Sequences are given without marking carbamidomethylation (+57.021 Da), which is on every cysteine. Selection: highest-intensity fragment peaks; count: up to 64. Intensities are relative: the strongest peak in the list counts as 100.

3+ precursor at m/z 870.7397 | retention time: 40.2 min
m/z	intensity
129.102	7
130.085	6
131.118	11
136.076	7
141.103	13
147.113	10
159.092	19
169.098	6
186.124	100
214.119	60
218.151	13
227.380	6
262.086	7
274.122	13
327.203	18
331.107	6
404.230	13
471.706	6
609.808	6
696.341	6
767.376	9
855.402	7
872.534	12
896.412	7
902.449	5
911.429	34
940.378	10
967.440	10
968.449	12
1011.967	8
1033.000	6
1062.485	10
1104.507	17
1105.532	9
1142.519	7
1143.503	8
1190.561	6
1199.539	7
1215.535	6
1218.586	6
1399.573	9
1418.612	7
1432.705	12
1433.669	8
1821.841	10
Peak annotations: 147.113 -> y1; 218.151 -> y2; 404.230 -> y3; 696.341 -> y5; 767.376 -> y6; 896.412 -> y7; 967.440 -> y8; 1104.507 -> y9; 1432.705 -> y12; 1821.841 -> y15; 911.429 -> y15^2; 968.449 -> y16^2; 1011.967 -> y17^2; 1062.485 -> y18^2; 1142.519 -> y19^2; 214.119 -> b2; 327.203 -> b3; 129.102 -> y1-H2O; 130.085 -> y1-NH3; 186.124 -> a2; 262.086 -> int. CT; 274.122 -> int. LC; 136.076 -> imm. Y; 159.092 -> imm. W
Assignment: NVLCTSNPYESQLHAEAYEWAK 0.99
Precursor error: +4.4 ppm; Explained intensity: 72%; Backbone bonds with an ion: 15 of 21; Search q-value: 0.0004; From protein: Sulfite reductase [NADPH] hemoprotein beta-component (cysI, Q8X7U2); Measured neutral mass: 2609.197 Da

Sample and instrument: The study's record names Escherichia coli and Saccharomyces cerevisiae. Sample conditions: material: recombinant Trx-Pol32 RBM (aa 248-264) fusion protein expressed in E. coli; treatment: in vitro kinase reaction with TAP-tagged Cka2. Proteins were cut into peptides with trypsin. Recorded with HCD fragmentation (instrument: Orbitrap Exploris 480).